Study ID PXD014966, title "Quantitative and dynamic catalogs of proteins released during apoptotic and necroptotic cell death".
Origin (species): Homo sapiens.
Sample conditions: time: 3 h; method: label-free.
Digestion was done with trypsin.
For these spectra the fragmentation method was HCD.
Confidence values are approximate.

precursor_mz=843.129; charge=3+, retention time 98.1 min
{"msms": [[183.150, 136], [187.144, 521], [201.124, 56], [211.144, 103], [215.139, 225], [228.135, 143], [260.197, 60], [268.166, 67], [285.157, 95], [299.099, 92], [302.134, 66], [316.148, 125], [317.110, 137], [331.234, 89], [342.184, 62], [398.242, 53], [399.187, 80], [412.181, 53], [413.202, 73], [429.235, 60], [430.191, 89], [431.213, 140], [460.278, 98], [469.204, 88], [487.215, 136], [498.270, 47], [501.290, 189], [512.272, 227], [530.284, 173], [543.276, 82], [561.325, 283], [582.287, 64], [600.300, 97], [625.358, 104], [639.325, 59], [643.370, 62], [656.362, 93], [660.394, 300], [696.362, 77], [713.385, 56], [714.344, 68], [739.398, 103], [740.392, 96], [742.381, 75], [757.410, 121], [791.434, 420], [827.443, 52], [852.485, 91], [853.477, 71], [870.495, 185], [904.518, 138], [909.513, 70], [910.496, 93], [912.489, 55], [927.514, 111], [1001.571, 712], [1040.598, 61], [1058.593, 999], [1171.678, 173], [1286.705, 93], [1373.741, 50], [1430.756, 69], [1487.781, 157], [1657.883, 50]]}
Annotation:
- 260.197: y(2) +LK
- 331.234: y(3) +A
- 460.278: y(4) +E
- 561.325: y(5) +T
- 660.394: y(6) +V
- 791.434: y(7) +M
- 904.518: y(8) +L
- 1001.571: y(9) +P
- 501.290: y(9)++
- 1058.593: y(10) +G
- 1171.678: y(11) +L
- 1286.705: y(12) +D
- 1373.741: y(13) +S
- 1430.756: y(14) +G
- 1487.781: y(15) +G
- 1657.883: y(17) +GI
- 215.139: b(2) +TI
- 431.213: b(4) +TD
- 530.284: b(5) +V
- 643.370: b(6) +I
- 757.410: b(7) +N
- 870.495: b(8) +I
- 927.514: b(9) +G
- 1040.598: b(10) +I
- 413.202: b(4)-H2O
- 512.272: b(5)-H2O
- 625.358: b(6)-H2O
- 739.398: b(7)-H2O
- 852.485: b(8)-H2O
- 909.513: b(9)-H2O
- 910.496: b(9)-NH3
- 187.144: a(2)
- 183.150: internal-PL-CO
- 201.124: internal-VT
- 211.144: internal-PL
- 228.135: internal-IN
- 268.166: internal-LGP
- 285.157: internal-NIG
- 302.134: internal-TEA
- 316.148: internal-TDV
- 317.110: internal-GGSD
- 342.184: internal-PLM
- 398.242: internal-INIG
- 429.235: internal-ITDV
ID: TITDVINIGIGGSDLGPLMVTEALK (99%)
Chemical formula: C111H191N27O37S
Bonds covered: 21 of 24
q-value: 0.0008
Species: Homo sapiens
Precursor neutral mass: 2526.365 Da